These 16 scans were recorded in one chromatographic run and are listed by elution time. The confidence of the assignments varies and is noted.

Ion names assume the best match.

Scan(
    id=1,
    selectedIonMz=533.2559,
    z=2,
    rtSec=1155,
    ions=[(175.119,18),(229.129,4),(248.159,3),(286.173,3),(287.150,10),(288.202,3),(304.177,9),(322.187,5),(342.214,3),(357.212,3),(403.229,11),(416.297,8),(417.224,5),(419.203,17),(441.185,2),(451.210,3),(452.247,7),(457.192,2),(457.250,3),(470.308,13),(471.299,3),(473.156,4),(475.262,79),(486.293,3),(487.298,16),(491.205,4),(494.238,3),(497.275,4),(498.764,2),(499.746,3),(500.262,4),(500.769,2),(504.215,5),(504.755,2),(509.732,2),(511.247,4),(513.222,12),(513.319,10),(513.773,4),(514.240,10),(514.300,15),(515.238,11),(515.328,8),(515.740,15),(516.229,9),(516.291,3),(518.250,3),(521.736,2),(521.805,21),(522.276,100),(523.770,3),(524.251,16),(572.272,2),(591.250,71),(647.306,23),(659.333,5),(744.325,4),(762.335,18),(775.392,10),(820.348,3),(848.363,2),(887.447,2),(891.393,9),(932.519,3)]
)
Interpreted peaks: y1 +R 175.119 | y5 475.262 | y7 +GN(+0.98) 647.306 | y8 +D 762.335 | b2 +FR 304.177 | b3 +D 419.203 | b5 +GN(+0.98) 591.250 | b9 891.393 | y2-NH3 229.129 | y5-H2O 457.250 | y6-H2O 572.272 | y8-H2O 744.325 | y9-NH3 2+ 451.210 | b2-NH3 287.150 | parent-H2O 2+ 524.251
Interpretation: FRDGN(+0.98)GTAAR 0.99

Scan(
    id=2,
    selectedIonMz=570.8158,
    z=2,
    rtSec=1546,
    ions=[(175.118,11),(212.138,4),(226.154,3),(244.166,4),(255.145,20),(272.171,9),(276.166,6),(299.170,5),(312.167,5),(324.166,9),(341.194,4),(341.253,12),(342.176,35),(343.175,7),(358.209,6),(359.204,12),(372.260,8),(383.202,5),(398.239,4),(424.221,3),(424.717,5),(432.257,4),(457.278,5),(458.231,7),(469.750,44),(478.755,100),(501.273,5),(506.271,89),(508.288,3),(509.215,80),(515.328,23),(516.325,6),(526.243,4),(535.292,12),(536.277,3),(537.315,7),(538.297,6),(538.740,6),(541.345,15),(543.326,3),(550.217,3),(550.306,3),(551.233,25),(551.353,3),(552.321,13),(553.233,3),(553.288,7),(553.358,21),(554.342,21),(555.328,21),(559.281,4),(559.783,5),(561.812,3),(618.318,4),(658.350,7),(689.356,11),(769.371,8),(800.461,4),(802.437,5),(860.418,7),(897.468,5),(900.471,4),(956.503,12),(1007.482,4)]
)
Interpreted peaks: y2 +PK 244.166 | y3 +K 372.260 | y8 956.503 | y8 2+ 478.755 | y9 2+ +L 535.292 | b7 769.371 | b8 +K 897.468 | y2-H2O 226.154 | y8-H2O 2+ 469.750 | parent-H2O 2+ 561.812
Interpretation: ALPN(+0.98)EKDKPK 0.80

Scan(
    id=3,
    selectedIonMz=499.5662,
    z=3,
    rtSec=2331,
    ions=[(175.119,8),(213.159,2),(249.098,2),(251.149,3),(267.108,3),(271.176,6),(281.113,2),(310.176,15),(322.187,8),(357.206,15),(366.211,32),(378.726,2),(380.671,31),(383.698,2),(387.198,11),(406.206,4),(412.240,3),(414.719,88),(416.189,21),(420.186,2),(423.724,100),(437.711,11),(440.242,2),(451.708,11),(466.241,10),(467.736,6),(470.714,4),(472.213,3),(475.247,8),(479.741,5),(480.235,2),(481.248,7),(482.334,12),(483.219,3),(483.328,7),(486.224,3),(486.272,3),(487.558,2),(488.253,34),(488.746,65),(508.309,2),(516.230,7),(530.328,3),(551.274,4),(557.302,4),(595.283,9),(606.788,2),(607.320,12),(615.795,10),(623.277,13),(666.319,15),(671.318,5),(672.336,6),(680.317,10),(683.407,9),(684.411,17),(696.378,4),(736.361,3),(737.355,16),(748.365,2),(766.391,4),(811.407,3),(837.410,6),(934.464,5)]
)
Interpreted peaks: y1 +R 175.119 | y4 +GYA 466.241 | y5 +E 595.283 | y6 +A 666.319 | y7 +A 737.355 | y8 2+ +H 437.711 | y11 2+ +GAV 551.274 | y12 2+ +Q(+0.98) 615.795 | y13 2+ +E 680.317 | b2 +HE 267.108 | b6 623.277 | b7 2+ +H 380.671 | b8 2+ +A 416.189 | b9 2+ +A 451.708 | b10 2+ +E 516.230 | y12-H2O 2+ 606.788 | y13-H2O 2+ 671.318 | b2-H2O 249.098
Interpretation: HEQ(+0.98)GAVHAAEGYAR 0.98

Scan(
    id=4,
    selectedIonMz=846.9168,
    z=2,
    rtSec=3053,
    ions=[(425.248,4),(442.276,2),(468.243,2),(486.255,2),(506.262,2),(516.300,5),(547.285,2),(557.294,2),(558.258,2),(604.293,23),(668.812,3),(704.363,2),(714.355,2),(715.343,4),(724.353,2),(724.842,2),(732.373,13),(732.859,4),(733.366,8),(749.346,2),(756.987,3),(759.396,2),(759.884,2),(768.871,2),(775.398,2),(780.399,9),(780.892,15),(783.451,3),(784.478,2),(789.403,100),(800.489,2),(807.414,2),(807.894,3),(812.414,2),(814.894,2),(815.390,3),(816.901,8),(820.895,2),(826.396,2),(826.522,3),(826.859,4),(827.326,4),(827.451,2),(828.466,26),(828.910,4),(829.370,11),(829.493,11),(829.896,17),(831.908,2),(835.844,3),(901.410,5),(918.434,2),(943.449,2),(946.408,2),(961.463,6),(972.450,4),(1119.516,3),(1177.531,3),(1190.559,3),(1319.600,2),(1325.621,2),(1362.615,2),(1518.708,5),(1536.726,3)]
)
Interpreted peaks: y4 516.300 | y6 +SQ(+0.98) 732.373 | y8 +GE 918.434 | y11 2+ +AFA 604.293 | y12 2+ +E 668.812 | y13 2+ +K 732.859 | y14 2+ +L 789.403 | b4 486.255 | b5 +A 557.294 | b6 +F 704.363 | b7 +A 775.398 | b9 +GE 961.463 | b11 +SQ(+0.98) 1177.531 | b13 +AN 1362.615 | b14 +R 1518.708 | y6-H2O 714.355 | y6-NH3 715.343 | y8-NH3 901.410 | y9-NH3 972.450 | y10-NH3 1119.516 | y11-NH3 1190.559 | y12-NH3 1319.600 | y13-NH3 2+ 724.353 | y14-H2O 2+ 780.399 | y14-NH3 2+ 780.892 | b4-H2O 468.243 | b8-NH3 815.390 | b9-H2O 943.449 | y13 2+ 13C 733.366
Interpretation: N(+0.98)LKEAFAGESQ(+0.98)ANRR 0.98

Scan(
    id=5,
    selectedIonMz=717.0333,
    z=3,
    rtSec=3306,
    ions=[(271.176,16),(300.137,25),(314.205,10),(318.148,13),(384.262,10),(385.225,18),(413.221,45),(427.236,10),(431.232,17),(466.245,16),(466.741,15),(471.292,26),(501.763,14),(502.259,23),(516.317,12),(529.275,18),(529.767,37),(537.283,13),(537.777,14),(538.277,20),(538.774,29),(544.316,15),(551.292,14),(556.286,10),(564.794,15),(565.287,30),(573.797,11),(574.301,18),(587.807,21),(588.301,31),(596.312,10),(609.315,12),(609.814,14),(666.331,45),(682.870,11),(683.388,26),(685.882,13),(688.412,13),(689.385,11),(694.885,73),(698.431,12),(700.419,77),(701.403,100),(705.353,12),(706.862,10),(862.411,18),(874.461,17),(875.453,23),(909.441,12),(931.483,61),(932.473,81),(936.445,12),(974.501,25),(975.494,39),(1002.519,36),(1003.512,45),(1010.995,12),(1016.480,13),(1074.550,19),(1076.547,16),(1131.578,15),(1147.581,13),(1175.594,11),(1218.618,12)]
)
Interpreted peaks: y6 689.385 | y8 +GQ 874.461 | y9 +G 931.483 | y9 2+ 466.245 | y10 +A 1002.519 | y10 2+ 501.763 | y11 2+ +A 537.283 | y12 2+ +T 587.807 | b3 +N(+0.98)LR 385.225 | b7 862.411 | b8 +I 975.494 | b9 +T 1076.547 | b9 2+ 538.774 | b10 +A 1147.581 | b10 2+ 574.301 | b11 +A 1218.618 | b11 2+ 609.814 | b17 2+ 909.441 | b9-H2O 2+ 529.767 | b10-H2O 2+ 565.287
Interpretation: N(+0.98)LREQYGITAAGGQDQ(+0.98)LKGK 0.50; alternatively NLREQ(+0.98)YGITAAGGQDQ(+0.98)LKGK 0.15; alternatively N(+0.98)LREQYGITAAGGQ(+0.98)DQLKGK 0.15
The peaks do not settle the modification site.

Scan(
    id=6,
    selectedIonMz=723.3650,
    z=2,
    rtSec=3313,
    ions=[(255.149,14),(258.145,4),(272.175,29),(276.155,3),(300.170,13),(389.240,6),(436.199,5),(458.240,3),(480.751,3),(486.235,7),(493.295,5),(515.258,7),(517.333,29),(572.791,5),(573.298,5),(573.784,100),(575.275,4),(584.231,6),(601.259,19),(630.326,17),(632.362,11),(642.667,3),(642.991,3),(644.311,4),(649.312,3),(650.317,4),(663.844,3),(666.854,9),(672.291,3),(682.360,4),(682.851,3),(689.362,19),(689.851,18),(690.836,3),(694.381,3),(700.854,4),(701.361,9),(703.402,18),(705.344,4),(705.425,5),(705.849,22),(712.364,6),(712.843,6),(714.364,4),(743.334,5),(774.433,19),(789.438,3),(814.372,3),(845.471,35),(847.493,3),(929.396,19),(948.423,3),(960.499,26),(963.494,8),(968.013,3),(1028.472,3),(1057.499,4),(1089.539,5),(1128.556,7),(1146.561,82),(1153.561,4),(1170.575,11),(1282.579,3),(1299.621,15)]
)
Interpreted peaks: y2 +EK 276.155 | y3 +I 389.240 | y4 +K 517.333 | y5 +D 632.362 | y6 +A 703.402 | y7 +A 774.433 | y8 +A 845.471 | y9 +N(+0.98) 960.499 | y9 2+ 480.751 | y10 +E 1089.539 | y11 +G 1146.561 | y11 2+ 573.784 | y12 2+ +I 630.326 | b2 +WI 300.170 | b4 +GE 486.235 | b5 +N(+0.98) 601.259 | b6 +A 672.291 | b7 +A 743.334 | b8 +A 814.372 | b9 +D 929.396 | b10 +K 1057.499 | b11 +I 1170.575 | b12 +E 1299.621 | b12 2+ 650.317 | y2-H2O 258.145 | y11-H2O 1128.556 | b5-NH3 584.231 | b11-NH3 1153.561 | a2 272.175 | a4 458.240 | parent-H2O 2+ 714.364
Interpretation: WIGEN(+0.98)AAADKIEK 0.99

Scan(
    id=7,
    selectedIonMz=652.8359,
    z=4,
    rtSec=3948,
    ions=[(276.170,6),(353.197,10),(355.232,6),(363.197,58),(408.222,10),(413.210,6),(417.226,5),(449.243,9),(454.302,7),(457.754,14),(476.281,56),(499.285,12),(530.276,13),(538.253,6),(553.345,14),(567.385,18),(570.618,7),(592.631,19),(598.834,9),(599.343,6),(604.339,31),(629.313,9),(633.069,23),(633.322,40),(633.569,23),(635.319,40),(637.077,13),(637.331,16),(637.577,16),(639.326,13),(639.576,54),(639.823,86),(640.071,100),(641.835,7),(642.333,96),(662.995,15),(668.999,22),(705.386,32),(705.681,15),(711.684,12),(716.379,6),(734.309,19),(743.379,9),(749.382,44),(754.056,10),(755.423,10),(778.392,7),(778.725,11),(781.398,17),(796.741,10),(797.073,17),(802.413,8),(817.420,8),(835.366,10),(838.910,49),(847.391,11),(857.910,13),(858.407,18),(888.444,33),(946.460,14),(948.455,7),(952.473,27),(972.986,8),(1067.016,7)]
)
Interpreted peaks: y3 +STR 363.197 | y4 +L 476.281 | y5 +Q 604.339 | y6 +T 705.386 | y6 2+ 353.197 | y7 2+ +Q 417.226 | b10 2+ 538.253 | b15 2+ 781.398 | b16 2+ +D 838.910 | b17 2+ +V 888.444 | b17 3+ 592.631 | b18 2+ +Q 952.473 | b18 3+ 635.319 | b19 3+ +T 668.999 | b20 2+ +Q 1067.016 | b20 3+ 711.684 | b21 3+ +L 749.382 | b22 3+ +S 778.392 | y7-H2O 2+ 408.222 | y8-H2O 2+ 457.754 | y15-NH3 2+ 802.413 | b22 3+ 13C 778.725
Interpretation: AN(+0.98)QELLSKCSSGKLTDVQTQLSTR 0.45; alternatively ANQ(+0.98)ELLSKCSSGKLTDVQTQLSTR 0.35
The peaks do not settle the modification site.

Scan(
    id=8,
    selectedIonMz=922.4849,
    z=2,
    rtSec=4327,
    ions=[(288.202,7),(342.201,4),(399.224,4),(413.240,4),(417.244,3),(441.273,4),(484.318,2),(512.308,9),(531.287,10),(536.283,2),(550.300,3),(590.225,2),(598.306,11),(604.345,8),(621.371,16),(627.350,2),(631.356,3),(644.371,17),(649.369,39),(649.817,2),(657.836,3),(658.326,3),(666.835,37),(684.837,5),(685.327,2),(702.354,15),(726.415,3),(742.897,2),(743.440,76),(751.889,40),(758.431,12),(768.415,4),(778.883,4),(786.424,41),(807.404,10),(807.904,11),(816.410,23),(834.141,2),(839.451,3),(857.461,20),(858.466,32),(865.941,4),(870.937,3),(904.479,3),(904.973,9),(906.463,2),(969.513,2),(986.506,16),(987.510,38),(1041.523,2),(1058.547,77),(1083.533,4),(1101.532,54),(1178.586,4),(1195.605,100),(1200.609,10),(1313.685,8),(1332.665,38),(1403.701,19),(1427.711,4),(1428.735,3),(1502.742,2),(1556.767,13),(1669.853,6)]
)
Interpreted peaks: y2 +LR 288.202 | y3 +Q(+0.98) 417.244 | y4 +N 531.287 | y5 +L 644.371 | y6 +V 743.440 | y7 +N(+0.98) 858.466 | y8 +E 987.510 | y9 +A 1058.547 | y10 +H 1195.605 | y10 2+ 598.306 | y11 +H 1332.665 | y11 2+ 666.835 | y12 +A 1403.701 | y12 2+ 702.354 | y13 2+ +V 751.889 | y14 2+ +E 816.410 | y15 2+ +V 865.941 | b3 +IVE 342.201 | b4 +V 441.273 | b5 +A 512.308 | b6 +H 649.369 | b7 +H 786.424 | b8 +A 857.461 | b9 +E 986.506 | b10 +N(+0.98) 1101.532 | b11 +V 1200.609 | b12 +L 1313.685 | b14 +NQ(+0.98) 1556.767 | b14 2+ 778.883 | b15 +L 1669.853 | y5-NH3 627.350 | y6-NH3 726.415 | y9-NH3 1041.523 | y10-NH3 1178.586 | y11-H2O 2+ 657.836 | y11-NH3 2+ 658.326 | y14-H2O 2+ 807.404 | b6-H2O 631.356 | b7-H2O 768.415 | b8-H2O 839.451 | a6 621.371 | a7 758.431 | internal-VEVA 399.224 | y14-H2O 2+ 13C 807.904
Interpretation: IVEVAHHAEN(+0.98)VLNQ(+0.98)LR 0.99

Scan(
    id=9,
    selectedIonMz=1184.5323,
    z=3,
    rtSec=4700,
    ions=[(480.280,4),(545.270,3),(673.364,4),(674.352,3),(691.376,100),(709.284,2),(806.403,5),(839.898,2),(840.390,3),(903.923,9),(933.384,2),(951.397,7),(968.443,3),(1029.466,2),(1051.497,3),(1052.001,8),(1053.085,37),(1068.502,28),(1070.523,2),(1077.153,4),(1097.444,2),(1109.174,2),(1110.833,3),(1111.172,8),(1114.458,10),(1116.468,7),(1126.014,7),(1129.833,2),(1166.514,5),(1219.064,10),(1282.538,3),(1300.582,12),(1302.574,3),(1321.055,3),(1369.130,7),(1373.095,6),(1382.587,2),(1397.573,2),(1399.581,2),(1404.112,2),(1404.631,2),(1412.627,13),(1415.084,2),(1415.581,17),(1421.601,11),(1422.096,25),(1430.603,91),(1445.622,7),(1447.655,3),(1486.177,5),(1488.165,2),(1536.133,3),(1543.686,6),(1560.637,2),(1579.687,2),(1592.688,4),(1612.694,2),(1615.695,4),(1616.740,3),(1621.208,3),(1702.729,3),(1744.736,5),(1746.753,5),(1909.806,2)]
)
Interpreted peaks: y4 480.280 | y6 +PN 691.376 | y7 +D 806.403 | y14 2+ 839.898 | y16 2+ +GA 903.923 | y17 2+ +E 968.443 | y19 2+ +SI 1068.502 | y20 2+ +D 1126.014 | y22 2+ +SV 1219.064 | y24 2+ +HY 1369.130 | y25 2+ +S 1412.627 | y26 2+ +F 1486.177 | y29 3+ +GSN 1077.153 | y30 3+ +T 1110.833 | y31 3+ +G 1129.833 | b9 951.397 | b10 +Y 1114.458 | b13 +SVD 1415.581 | b15 +SI 1615.695 | b16 +E 1744.736 | b25 2+ 1373.095 | b26 2+ +D 1430.603 | b28 2+ +PN 1536.133 | b29 2+ +L 1592.688 | b30 2+ +G 1621.208 | b31 2+ +Y 1702.729 | y6-NH3 674.352 | y25-NH3 2+ 1404.112 | b7-H2O 709.284 | b9-H2O 933.384 | b10-NH3 1097.444 | b12-H2O 1282.538 | b13-H2O 1397.573 | b26-H2O 2+ 1421.601 | b26-NH3 2+ 1422.096 | b30-NH3 2+ 1612.694 | internal-PNLGY 545.270 | y30 3+ 13C 1111.172
Interpretation: YGTGSNFSHYSVDSIEGAWNTGREEDPNLGYK picked at isotope +1 0.99

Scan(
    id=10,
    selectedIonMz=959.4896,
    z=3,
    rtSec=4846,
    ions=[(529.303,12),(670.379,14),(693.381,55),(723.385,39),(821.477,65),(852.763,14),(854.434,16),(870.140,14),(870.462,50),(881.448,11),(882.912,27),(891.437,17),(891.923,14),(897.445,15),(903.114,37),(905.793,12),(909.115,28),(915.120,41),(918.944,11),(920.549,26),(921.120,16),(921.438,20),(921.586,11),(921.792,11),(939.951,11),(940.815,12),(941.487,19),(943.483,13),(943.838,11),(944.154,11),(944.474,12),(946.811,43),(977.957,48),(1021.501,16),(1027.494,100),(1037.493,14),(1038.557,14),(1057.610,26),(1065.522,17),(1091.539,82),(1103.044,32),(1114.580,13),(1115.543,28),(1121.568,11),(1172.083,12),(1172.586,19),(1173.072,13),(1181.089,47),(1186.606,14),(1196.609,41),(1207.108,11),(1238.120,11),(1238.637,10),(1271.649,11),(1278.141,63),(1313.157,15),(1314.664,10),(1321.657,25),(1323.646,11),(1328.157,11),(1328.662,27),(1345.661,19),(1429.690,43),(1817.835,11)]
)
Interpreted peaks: y6 693.381 | y7 +K 821.477 | y8 +V 920.549 | y9 +H 1057.610 | y9 2+ 529.303 | y13 2+ 723.385 | y16 2+ +FED 918.944 | y19 2+ +PRD 1103.044 | y21 2+ +GV 1181.089 | y23 3+ +SL 854.434 | y24 2+ +E 1345.661 | y24 3+ 897.445 | b7 670.379 | b10 +PRD 1038.557 | b12 +FE 1314.664 | b13 +D 1429.690 | b17 1817.835 | b18 2+ +H 977.957 | b19 2+ +V 1027.494 | b20 2+ +K 1091.539 | b22 2+ +PL 1196.609 | b23 2+ +Y 1278.141 | b24 2+ +S 1321.657 | y21-H2O 2+ 1172.083 | y21-NH3 2+ 1172.586 | b24-NH3 2+ 1313.157
Interpretation: AIESLGVPRDFEDSTAEHVKPLYSTI picked at isotope +2 0.99

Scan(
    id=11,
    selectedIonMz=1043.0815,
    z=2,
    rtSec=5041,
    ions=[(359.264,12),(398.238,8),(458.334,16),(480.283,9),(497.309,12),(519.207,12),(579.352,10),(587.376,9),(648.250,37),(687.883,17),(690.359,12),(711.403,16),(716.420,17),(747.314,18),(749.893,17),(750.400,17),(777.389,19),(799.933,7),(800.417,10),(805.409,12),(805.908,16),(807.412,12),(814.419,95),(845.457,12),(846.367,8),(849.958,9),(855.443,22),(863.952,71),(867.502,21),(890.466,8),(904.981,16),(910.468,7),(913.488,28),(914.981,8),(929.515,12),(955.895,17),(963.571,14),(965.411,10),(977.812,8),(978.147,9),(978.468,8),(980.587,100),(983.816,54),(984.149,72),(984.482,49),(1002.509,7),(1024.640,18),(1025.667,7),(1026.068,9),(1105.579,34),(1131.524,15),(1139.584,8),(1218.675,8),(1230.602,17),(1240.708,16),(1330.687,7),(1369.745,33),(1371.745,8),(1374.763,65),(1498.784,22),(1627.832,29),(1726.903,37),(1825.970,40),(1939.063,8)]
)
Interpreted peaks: y3 +VIK 359.264 | y4 +V 458.334 | y5 +E 587.376 | y6 +E 716.420 | y7 +Q(+0.98) 845.457 | y9 +PY 1105.579 | y10 +L 1218.675 | y11 +R 1374.763 | y11 2+ 687.883 | y16 2+ 929.515 | b4 398.238 | b5 +V 497.309 | b7 +VD 711.403 | b8 +R 867.502 | b9 +L 980.587 | b11 +PY 1240.708 | b12 +Q(+0.98) 1369.745 | b13 +E 1498.784 | b13 2+ 749.893 | b14 +E 1627.832 | b14 2+ 814.419 | b15 +V 1726.903 | b15 2+ 863.952 | b16 +V 1825.970 | b16 2+ 913.488 | b17 +I 1939.063 | b5-NH3 480.283 | b6-NH3 579.352 | b9-NH3 963.571 | b14-H2O 2+ 805.409 | b14-NH3 2+ 805.908 | b15-NH3 2+ 855.443 | b16-NH3 2+ 904.981 | internal-PYQ(+0.98)E 519.207 | internal-PYQ(+0.98)EE 648.250 | internal-PYQ(+0.98)EEV 747.314 | b13 2+ 13C 750.400
Interpretation: NLGLVVDRLPYQ(+0.98)EEVVIK 0.99

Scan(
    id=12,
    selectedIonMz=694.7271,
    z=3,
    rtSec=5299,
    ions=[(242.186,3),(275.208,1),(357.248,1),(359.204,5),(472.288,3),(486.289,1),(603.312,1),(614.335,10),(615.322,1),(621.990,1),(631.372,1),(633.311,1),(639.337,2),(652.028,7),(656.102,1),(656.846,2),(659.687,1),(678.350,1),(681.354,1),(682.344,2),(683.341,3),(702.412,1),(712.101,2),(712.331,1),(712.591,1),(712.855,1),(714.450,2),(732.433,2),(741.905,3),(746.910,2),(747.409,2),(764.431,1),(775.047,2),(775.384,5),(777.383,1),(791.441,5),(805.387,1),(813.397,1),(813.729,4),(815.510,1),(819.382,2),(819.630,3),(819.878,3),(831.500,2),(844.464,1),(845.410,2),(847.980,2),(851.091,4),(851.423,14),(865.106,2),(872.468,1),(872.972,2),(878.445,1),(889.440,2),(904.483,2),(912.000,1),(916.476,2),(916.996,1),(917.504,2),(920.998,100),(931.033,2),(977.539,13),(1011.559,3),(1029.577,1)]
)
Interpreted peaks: y2 +KK 275.208 | y5 +QVE 631.372 | y6 +A 702.412 | y13 2+ 764.431 | y15 2+ +SQ(+0.98) 872.468 | y16 2+ +P 920.998 | y16 3+ 614.335 | y17 2+ +I 977.539 | y17 3+ 652.028 | b2 +KI 242.186 | b16 2+ 904.483 | y4-NH3 486.289 | y16-H2O 2+ 912.000 | y15 2+ 13C 872.972
Interpretation: KIPSQ(+0.98)DLEELLIAQVEKK 0.85

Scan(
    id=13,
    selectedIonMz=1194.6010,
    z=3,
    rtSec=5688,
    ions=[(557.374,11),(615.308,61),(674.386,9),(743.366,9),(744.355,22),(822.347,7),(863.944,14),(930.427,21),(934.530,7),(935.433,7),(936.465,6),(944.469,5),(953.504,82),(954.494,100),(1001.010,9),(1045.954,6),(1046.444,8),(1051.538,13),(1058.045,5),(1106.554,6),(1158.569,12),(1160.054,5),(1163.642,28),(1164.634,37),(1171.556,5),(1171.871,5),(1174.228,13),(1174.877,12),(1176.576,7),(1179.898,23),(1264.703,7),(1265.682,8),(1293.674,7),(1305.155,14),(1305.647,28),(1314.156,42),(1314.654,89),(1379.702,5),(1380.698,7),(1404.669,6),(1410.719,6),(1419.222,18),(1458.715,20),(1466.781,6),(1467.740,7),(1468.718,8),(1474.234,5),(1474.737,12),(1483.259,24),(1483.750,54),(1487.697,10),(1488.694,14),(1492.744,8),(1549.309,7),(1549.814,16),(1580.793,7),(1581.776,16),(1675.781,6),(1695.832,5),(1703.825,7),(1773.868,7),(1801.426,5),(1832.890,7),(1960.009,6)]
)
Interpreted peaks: y5 615.308 | y6 +Q 743.366 | y8 +PL 953.504 | y10 +PI 1163.642 | y11 +T 1264.703 | y12 +D 1379.702 | y14 +NS 1580.793 | y28 2+ 1549.309 | b16 1773.868 | b21 2+ 1158.569 | b24 2+ +TPI 1314.156 | b26 2+ +PL 1419.222 | b27 2+ +Q 1483.259 | b24-H2O 2+ 1305.155 | b24-NH3 2+ 1305.647 | b26-NH3 2+ 1410.719 | b27-H2O 2+ 1474.234 | b27-NH3 2+ 1474.737 | b24 2+ 13C 1314.654 | y12 13C 1380.698 | b27 2+ 13C 1483.750 | y28 2+ 13C 1549.814
Interpretation: SYTMPFYSGLKQN(+0.98)GVVLINSDTPIPLQPDEVR picked at isotope +2 0.70; alternatively SYTMPFYSGLKQNGVVLIN(+0.98)SDTPIPLQPDEVR picked at isotope +2 0.05; alternatively SYTMPFYSGLKQ(+0.98)NGVVLINSDTPIPLQPDEVR picked at isotope +2 0.05; alternatively SYTMPFYSGLKQNGVVLINSDTPIPLQ(+0.98)PDEVR picked at isotope +2 0.05

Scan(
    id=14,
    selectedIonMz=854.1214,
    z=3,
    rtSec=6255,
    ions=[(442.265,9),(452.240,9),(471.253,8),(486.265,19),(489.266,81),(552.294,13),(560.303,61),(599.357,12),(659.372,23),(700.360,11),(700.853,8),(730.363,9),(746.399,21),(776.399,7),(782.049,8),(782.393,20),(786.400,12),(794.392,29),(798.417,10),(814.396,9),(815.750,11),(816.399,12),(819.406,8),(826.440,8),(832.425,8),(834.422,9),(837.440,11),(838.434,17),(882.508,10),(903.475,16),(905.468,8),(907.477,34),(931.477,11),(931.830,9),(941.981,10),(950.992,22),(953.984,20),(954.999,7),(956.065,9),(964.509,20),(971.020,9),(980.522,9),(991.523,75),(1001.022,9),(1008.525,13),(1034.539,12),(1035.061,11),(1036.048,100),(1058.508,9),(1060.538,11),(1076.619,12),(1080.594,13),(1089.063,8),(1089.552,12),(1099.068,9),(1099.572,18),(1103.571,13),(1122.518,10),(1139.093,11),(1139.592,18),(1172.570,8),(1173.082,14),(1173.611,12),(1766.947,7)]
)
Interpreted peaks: y5 489.266 | y6 +A 560.303 | y7 +V 659.372 | y8 +S 746.399 | y5-H2O 471.253
Interpretation: GIGIGNYVNGCTDPLLILSVAPGTSK picked at isotope +1 0.60

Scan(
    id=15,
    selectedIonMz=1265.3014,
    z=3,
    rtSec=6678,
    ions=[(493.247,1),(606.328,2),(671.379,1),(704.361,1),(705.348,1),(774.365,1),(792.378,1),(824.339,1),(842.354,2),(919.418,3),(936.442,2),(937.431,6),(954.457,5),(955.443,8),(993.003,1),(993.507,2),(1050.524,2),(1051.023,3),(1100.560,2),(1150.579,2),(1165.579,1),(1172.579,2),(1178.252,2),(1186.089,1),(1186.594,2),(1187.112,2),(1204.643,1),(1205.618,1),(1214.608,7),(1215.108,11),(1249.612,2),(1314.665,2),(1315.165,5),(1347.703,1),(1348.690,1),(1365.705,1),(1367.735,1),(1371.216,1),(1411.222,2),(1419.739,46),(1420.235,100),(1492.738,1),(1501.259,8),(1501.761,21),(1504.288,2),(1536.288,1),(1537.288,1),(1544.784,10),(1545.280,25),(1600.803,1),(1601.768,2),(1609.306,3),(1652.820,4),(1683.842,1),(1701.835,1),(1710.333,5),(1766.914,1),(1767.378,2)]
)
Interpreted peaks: y12 1204.643 | y18 2+ 993.507 | y19 2+ +D 1051.023 | y20 2+ +V 1100.560 | y22 2+ +AT 1186.594 | y23 2+ +G 1215.108 | y25 2+ +LS 1315.165 | y27 2+ +PL 1420.235 | y28 2+ +Y 1501.761 | y29 2+ +S 1545.280 | y30 2+ +Q 1609.306 | y31 2+ +S 1652.820 | y32 2+ +D 1710.333 | y33 3+ +I 1178.252 | b6 704.361 | b8 +SY 954.457 | y24-H2O 2+ 1249.612 | y27-H2O 2+ 1411.222 | y28-H2O 2+ 1492.738 | y29-H2O 2+ 1536.288 | y30-NH3 2+ 1600.803 | y32-NH3 2+ 1701.835 | b7-NH3 774.365 | b8-H2O 936.442 | b8-NH3 937.431 | b12-NH3 1347.703
Interpretation: LFIDSQSYPLLSGATVDYVENLYGSGFAIKN(+0.98)PNAK picked at isotope +1 0.10; alternatively LFIDSQ(+0.98)SYPLLSGATVDYVENLYGSGFAIKN(+0.98)PNAK 0.10; alternatively LFIDSQ(+0.98)SYPLLSGATVDYVENLYGSGFAIKNPN(+0.98)AK 0.10; alternatively LFIDSQ(+0.98)SYPLLSGATVDYVENLYGSGFAIKNPNAK picked at isotope +1 0.05

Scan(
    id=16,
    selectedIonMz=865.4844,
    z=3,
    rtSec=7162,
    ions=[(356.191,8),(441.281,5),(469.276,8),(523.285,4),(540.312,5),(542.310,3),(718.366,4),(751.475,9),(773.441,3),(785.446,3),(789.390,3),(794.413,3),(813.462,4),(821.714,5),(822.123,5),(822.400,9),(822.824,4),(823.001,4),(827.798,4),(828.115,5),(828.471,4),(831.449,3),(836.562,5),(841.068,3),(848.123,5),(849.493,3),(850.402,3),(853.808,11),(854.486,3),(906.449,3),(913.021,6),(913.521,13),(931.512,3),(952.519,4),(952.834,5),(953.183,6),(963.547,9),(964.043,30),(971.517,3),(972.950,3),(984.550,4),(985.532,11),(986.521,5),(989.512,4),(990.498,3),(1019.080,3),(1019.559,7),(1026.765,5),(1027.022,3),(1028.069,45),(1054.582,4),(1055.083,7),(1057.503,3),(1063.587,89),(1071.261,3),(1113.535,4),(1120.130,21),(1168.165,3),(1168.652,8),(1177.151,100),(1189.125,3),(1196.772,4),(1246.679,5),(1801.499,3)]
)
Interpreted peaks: y9 985.532 | y15 2+ 813.462 | y17 2+ +LS 913.521 | y18 2+ +T 964.043 | y19 2+ +Q 1028.069 | y20 2+ +A 1063.587 | y21 2+ +L 1120.130 | y22 2+ +N 1177.151 | b3 +LQN 356.191 | b4 +L 469.276 | b5 +A 540.312 | y19-NH3 2+ 1019.559 | y20-H2O 2+ 1054.582 | y20-NH3 2+ 1055.083 | y22-NH3 2+ 1168.652 | b5-NH3 523.285 | b9-NH3 952.519 | a4 441.281
Interpretation: LQNLAQTLSELVLSVPVKVGQ(+0.98)NDK 0.40; alternatively LQNLAQTLSELVLSVPVKVGQN(+0.98)DK 0.25; alternatively LQNLAQ(+0.98)TLSELVLSVPVKVGQNDK 0.10
The peaks do not settle the modification site.

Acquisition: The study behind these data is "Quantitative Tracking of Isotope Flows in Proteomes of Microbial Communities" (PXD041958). Experimental condition: organism: acid mine drainage microbial community; material: biofilm; time: time point 0; setting: laboratory bioreactor, 40 °C, aerobic. Protease: trypsin. Acquisition: CID on LTQ Orbitrap Velos.